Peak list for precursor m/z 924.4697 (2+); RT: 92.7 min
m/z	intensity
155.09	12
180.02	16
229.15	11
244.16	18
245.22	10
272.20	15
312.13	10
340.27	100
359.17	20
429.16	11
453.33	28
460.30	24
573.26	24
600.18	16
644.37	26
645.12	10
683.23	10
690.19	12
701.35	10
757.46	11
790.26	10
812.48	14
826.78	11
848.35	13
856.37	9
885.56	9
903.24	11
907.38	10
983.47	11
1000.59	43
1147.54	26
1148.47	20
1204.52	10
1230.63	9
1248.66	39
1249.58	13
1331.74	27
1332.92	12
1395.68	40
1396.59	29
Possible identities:
- [+26.0157]-AGGQIM[+15.9949]TFDQLALTSPR (high, 85%)
PTMs: an acetaldehyde adduct on the N-terminus and oxidation on M6; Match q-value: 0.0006; Protein match: Ribosomal protein L18 (rpl18, Q6DGL0); Location: 116-132; Protein's organism: Danio rerio; Neutral mass: 1846.925 Da; Residues whose order the peaks leave open: A1-G2, G3-Q4, P16-R17
Fragment assignments: y2 = 272.20, y3 = 359.17, y4 = 460.30, y5 = 573.26, y6 = 644.37, y7 = 757.46, y8 = 885.56, y9 = 1000.59, y10 = 1147.54, y11 = 1248.66, y12 = 1395.68, b2 = 155.09, b4 = 340.27, b5 = 453.33, b6 = 600.18, b7 = 701.35, b8 = 848.35, b11 = 1204.52, y9-NH3 = 983.47, y11-H2O = 1230.63, b7-H2O = 683.23, a4 = 312.13, y10 13C = 1148.47, y11 13C = 1249.58, y12 13C = 1396.59

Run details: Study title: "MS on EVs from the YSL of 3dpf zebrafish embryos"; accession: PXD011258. In terms of species, the sample is from Danio rerio. Enzymatic digestion was performed using trypsin. Recorded with HCD fragmentation (instrument: LTQ Orbitrap). The fragment scans are low resolution (about ±0.5 m/z).